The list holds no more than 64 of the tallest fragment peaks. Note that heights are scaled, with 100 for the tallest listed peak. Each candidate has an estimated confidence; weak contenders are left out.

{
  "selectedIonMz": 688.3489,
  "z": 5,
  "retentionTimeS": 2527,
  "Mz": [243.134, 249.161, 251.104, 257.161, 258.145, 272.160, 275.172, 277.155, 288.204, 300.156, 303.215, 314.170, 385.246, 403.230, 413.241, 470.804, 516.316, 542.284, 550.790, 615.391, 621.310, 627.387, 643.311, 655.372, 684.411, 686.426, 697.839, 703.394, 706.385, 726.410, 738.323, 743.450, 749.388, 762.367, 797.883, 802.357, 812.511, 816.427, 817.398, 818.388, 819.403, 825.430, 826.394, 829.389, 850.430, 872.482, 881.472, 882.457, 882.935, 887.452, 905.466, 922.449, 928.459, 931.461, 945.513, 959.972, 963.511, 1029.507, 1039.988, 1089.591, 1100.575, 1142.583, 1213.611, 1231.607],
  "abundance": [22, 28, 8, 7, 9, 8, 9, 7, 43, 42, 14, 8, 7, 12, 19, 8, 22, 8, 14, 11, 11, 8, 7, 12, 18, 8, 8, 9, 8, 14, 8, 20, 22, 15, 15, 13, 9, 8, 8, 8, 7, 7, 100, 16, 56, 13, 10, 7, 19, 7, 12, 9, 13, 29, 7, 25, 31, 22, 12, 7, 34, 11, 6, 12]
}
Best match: LGELLEALKQTYC[+57.0215]GPIGAEYMHITSTEEKR, secure, 99%
Modifications: carbamidomethylation on C13
Explained intensity: 59%
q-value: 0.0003
Observed mass: 3436.708 Da
Residues whose order the peaks leave open: L1-E3, L5-E6, L8-Y12, S25-E28, K29-R30
Assignments:
y2+ 303.215
y6+ 749.388
y7+ 850.430
y8+ 963.511
y9+ 1100.575
y9++ 550.790
y10+ 1231.607
y11++ 697.839
y12++ 762.367
y13++ 797.883
y14++ 826.394
y15++ 882.935
y16++ 931.461
y16+++ 621.310
y17++ 959.972
y18++ 1039.988
y24+++ 928.459
b3+ 300.156
b4+ 413.241
b6+ 655.372
b7+ 726.410
y10-H2O+ 1213.611
y16-H2O++ 922.449
a3+ 272.160
a4+ 385.246
internal EL 243.134
internal KQ 257.161
internal EK 258.145
internal LEA 314.170

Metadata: Cleavage enzyme: trypsin. Instrument: Q Exactive, HCD.